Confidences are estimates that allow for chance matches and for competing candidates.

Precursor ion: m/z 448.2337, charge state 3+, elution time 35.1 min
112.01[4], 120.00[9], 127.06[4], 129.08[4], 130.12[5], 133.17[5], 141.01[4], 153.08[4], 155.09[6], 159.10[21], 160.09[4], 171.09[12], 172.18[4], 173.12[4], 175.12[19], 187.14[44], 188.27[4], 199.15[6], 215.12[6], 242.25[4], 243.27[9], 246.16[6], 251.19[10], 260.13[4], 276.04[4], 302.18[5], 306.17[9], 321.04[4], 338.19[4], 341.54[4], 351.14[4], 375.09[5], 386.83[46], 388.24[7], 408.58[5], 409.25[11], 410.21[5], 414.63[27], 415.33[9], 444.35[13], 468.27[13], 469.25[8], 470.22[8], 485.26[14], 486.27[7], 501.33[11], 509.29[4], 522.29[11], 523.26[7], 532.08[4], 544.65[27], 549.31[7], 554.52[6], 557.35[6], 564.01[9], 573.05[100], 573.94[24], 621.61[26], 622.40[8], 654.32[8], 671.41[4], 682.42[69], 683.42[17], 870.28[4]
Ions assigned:
- 175.12: y1 +R
- 388.24: y3 +GR
- 485.26: y4 +P
- 243.27: y4^2+
- 671.41: y5 +W
- 386.83: y6^2+ +T
- 444.35: y7^2+ +D
- 544.65: y9^2+ +SI
- 573.05: y10^2+ +G
- 621.61: y11^2+ +P
- 414.63: y11^3+
- 199.15: b2 +TP
- 468.27: y4-NH3
- 564.01: y10-H2O^2+
- 171.09: a2
- 654.32: y5-NH3 or b7-H2O
- 159.10: W immonium
Candidate sequences: {"TPGSIDTWPGRR": 0.99}
Explained intensity: 47%; Cleavages seen: 9 of 11; From protein: Isoform 3 of Uroplakin-3b (UPK3B, Q9BT76-3); Residues: 183-194; Neutral mass: 1341.679 Da; Order not fixed by the main ion series: S4-I5, G10-R11

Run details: Origin (species): Homo sapiens. Enzymatic digestion was performed using trypsin. Measured on Orbitrap Eclipse (HCD). Fragment m/z values are accurate only to about 0.5.